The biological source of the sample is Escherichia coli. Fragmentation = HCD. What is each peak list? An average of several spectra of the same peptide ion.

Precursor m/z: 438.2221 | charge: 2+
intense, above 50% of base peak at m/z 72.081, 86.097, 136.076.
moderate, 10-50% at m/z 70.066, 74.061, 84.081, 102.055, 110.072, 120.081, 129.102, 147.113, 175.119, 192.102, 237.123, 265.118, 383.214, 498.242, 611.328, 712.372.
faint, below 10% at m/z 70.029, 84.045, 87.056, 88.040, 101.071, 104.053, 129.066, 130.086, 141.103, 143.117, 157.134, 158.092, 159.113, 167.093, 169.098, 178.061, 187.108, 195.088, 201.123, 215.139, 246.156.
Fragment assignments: 175.119 y1, 246.156 y2, 383.214 y3, 498.242 y4, 611.328 y5, 712.372 y6, 265.118 b2, 158.092 y1-NH3, 237.123 a2, 215.139 int. TI, 74.061 T immonium, 86.097 L/I immonium, 110.072 H immonium, 136.076 Y immonium
Top candidate: YTIN(+0.98)HAR (very high)
Modifications: deamidation on N4 | Formula: C38H58N12O12 | Share of listed intensity explained: 63% | Bond coverage: 6 of 6 | Protein: 2Fe-2S ferredoxin (fdx, P0A9R4) | Location: 103-109 | Protein's organism: Escherichia coli | Order taken from the database: none